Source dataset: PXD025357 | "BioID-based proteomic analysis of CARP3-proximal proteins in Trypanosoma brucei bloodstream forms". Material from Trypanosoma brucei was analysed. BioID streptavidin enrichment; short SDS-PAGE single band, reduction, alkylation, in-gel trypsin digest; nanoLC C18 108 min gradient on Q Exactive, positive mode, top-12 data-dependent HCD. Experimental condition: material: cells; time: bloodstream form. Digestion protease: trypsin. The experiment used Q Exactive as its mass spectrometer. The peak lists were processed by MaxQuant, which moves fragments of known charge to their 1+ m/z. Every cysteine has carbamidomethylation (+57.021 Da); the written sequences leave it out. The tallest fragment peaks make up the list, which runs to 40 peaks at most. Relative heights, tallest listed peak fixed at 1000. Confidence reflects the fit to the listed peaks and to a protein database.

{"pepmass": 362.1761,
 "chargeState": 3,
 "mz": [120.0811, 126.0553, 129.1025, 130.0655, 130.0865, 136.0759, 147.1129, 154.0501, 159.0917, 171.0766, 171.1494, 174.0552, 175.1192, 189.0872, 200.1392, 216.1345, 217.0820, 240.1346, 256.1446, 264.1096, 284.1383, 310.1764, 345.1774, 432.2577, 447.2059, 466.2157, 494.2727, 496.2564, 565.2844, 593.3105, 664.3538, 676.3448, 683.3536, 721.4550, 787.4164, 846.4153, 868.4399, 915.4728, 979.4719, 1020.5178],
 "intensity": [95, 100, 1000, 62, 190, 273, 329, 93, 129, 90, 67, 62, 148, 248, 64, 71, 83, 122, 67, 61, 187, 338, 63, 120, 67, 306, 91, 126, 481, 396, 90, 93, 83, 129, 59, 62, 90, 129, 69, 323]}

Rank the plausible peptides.
SEKM[+15.9949]PWYK
Conf.: secure

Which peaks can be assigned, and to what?
| m/z | ion |
|---|---|
| 147.11 | y(1) |
| 310.18 | y(2) |
| 496.26 | y(3) |
| 593.31 | y(4) |
| 868.44 | y(6) |
| 217.08 | b(2) |
| 345.18 | b(3) |
| 129.10 | y(1)-H2O |
| 130.09 | y(1)-NH3 |
| 676.34 | y(5)-CH4SO |
| 979.47 | y(7)-H2O |
| 189.09 | a(2) |
| 447.21 | internal PWY |
| 136.08 | Y immonium |
| 159.09 | W immonium |

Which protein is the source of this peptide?
Elongation factor 1-alpha 1 (TEF1, P86934), residues 205 to 212; the same sequence is also encoded elsewhere (other genes: 1).

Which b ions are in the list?
b2 and b3.

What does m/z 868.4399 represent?
You are looking at y(6) at m/z 868.4399, which corresponds to the last 6 residues (KMPWYK), charge 1+.